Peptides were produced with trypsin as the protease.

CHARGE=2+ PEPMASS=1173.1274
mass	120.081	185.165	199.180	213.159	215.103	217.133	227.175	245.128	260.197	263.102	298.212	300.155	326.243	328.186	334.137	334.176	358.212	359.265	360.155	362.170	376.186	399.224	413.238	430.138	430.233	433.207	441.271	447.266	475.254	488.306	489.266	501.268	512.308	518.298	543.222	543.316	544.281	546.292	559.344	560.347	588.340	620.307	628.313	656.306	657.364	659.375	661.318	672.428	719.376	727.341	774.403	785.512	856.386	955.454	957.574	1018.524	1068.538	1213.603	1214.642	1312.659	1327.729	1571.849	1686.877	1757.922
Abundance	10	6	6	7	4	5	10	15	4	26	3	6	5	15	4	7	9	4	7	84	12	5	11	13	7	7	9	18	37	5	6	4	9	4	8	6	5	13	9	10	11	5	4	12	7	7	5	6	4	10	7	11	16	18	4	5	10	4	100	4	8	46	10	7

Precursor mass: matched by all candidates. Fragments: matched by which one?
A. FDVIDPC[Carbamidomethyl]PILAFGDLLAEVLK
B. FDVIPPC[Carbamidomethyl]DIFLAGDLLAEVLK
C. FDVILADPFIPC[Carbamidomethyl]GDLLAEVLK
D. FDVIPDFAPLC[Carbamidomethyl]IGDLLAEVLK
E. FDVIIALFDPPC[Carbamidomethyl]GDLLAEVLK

C

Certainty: 0.99
Fragment annotation: 120.081 -> imm. F, 185.165 -> int(VI-CO), 199.180 -> int(IL-CO), 213.159 -> int(VI), 215.103 -> int(DV), 217.133 -> int(PF-CO), 227.175 -> int(IL), 245.128 -> int(PF), 260.197 -> y2, 263.102 -> b2, 298.212 -> int(ILA), 300.155 -> int(LAD), 326.243 -> int(VIL), 328.186 -> int(DVI), 334.176 -> a3, 358.212 -> int(PFI), 359.265 -> y3, 360.155 -> int(DPF), 362.170 -> b3, 399.224 -> int(GDLL), 413.238 -> int(ILAD), 430.138 -> int(PC[Carbamidomethyl]GD), 441.271 -> int(DVIL), 475.254 -> b4, 488.306 -> y4, 543.222 -> int(PC[Carbamidomethyl]GDL), 559.344 -> y5, 560.347 -> a5, 588.340 -> b5, 656.306 -> int(PC[Carbamidomethyl]GDLL), 659.375 -> b6, 672.428 -> y6, 774.403 -> b7, 785.512 -> y7, 1018.524 -> b9, 1214.642 -> y11, 1327.729 -> y12, 1571.849 -> y14, 1686.877 -> y15, 1757.922 -> y16